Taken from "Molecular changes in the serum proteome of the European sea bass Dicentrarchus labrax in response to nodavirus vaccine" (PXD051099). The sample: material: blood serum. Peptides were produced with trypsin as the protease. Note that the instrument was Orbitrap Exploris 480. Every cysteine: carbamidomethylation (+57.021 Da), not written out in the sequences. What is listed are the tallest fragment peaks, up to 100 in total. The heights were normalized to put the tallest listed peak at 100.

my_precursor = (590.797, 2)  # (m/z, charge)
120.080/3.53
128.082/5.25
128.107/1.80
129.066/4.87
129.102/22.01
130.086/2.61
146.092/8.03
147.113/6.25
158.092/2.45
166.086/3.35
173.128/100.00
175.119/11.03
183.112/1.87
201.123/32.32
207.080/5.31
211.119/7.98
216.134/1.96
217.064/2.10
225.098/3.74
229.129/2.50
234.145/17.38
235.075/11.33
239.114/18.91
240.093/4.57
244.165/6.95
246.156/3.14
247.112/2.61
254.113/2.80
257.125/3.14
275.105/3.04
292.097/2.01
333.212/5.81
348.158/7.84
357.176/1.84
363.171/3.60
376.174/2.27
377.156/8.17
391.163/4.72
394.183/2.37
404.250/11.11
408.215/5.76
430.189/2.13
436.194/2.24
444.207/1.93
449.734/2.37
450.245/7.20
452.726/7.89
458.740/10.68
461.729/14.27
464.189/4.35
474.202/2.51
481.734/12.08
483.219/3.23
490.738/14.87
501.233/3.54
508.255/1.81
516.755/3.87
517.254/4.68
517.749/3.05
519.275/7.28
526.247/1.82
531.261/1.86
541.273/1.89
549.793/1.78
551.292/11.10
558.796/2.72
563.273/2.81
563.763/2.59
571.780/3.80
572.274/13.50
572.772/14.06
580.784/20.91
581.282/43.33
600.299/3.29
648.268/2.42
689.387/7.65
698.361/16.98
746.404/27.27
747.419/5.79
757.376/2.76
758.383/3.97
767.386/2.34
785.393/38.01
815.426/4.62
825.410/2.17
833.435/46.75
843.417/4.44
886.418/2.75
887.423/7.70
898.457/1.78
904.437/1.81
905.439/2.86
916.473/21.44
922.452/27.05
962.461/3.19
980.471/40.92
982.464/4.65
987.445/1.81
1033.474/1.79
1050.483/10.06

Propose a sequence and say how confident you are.
1. TVM[Oxidation]SGVADAVSK (near certain)

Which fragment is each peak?
ion	m/z
y1+	147.113
y2+	234.145
y3+	333.212
y4+	404.250
y5+	519.275
y7+	689.387
y8+	746.404
y9+	833.435
y10+	980.471
y10++	490.738
b2+	201.123
b3+	348.158
y1-H2O+	129.102
y1-NH3+	130.086
y2-H2O+	216.134
y9-H2O+	815.426
y9-H2O++	408.215
y10-CH4SO+	916.473
y10-H2O+	962.461
y10-CH4SO++	458.740
y10-H2O++	481.734
b2-H2O+	183.112
b5-H2O+	474.202
a2+	173.128
parent-CH4SO++	558.796
int. M[Oxidation]S-CO	207.080
int. M[Oxidation]S-H2O	217.064
int. M[Oxidation]S	235.075
int. VM[Oxidation]	247.112
int. M[Oxidation]SG	292.097
int. VADA	357.176
int. VM[Oxidation]SG	391.163

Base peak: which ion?
Assignment for m/z 173.128: a2+, i.e. the first 2 residues (TV), charge 1+, minus CO.

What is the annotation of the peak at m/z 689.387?
m/z: 689.387 | Ion: y7+ | Description: the last 7 residues (VADAVSK), charge 1+